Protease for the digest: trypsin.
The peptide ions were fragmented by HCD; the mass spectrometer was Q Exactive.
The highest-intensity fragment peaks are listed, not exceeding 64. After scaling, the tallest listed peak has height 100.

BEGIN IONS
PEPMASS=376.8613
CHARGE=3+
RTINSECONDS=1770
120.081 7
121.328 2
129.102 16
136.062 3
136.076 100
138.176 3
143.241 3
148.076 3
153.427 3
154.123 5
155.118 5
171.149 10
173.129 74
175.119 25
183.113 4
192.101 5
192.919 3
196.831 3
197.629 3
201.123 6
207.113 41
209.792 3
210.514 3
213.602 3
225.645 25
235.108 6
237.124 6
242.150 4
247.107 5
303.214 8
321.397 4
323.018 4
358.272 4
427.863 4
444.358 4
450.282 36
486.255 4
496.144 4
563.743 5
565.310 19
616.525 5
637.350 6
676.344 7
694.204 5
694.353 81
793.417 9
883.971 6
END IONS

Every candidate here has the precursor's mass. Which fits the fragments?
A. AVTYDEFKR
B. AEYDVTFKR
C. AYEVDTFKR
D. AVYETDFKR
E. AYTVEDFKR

It's E: AYTVEDFKR. Counting the matched b and y ions gives 5 for A, 4 for B, 5 for C, 5 for D and 8 for E.

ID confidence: very high
Identified fragments: [(136.076, "immonium Y"), (694.353, "y5"), (173.129, "internal-TV-28"), (207.113, "a2"), (450.282, "y3"), (225.645, "y3^2"), (175.119, "y1"), (565.310, "y4"), (793.417, "y6"), (303.214, "y2"), (676.344, "y5-18"), (120.081, "immonium F"), (201.123, "internal-TV"), (235.108, "b2"), (183.113, "internal-TV-18")]